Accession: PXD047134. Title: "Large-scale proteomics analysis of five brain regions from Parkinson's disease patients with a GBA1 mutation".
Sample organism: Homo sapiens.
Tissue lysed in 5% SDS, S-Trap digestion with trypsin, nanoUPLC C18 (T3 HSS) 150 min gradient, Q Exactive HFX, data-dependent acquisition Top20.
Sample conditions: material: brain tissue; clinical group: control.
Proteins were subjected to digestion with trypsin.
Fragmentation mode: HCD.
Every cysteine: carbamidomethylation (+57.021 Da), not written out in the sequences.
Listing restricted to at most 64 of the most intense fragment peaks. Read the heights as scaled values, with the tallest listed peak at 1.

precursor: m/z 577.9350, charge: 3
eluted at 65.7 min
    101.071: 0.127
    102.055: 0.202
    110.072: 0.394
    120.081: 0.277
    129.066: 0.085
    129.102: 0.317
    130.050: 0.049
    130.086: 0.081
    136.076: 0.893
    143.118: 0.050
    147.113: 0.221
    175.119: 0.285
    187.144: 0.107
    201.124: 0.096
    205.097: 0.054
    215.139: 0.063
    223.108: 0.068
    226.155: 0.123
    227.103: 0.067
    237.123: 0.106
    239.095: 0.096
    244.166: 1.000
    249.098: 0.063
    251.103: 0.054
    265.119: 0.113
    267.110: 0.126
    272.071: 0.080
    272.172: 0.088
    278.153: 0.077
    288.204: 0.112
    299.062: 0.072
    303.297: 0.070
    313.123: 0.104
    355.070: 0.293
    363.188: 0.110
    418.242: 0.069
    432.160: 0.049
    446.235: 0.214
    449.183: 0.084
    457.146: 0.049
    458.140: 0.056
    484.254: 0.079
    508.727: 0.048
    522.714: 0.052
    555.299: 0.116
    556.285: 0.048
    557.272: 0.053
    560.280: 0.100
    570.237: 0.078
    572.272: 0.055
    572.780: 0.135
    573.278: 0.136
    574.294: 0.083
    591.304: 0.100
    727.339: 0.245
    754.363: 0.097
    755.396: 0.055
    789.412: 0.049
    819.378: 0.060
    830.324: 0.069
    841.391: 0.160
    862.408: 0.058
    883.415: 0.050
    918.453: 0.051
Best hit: QCADLPEEDEELRK
Reliability: 0.90
Chemical formula: C70H114N20O29S
Calculated mass: 1730.7781 Da
Mass error: +2.9 ppm
Matched intensity: 18%
Backbone bonds with an ion: 4 of 13
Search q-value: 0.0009
Organism: Homo sapiens
Matched peaks:
m/z 129.102: y1-H2O
m/z 147.113: y1
m/z 102.055: imm. E
m/z 573.278: y9++ 13C
m/z 572.780: y9++
m/z 101.071: a1
m/z 130.086: y1-NH3
m/z 272.071: b2-NH3
m/z 570.237: b5-H2O
m/z 458.140: b4-NH3
m/z 918.453: y7
m/z 789.412: y6
m/z 457.146: b4-H2O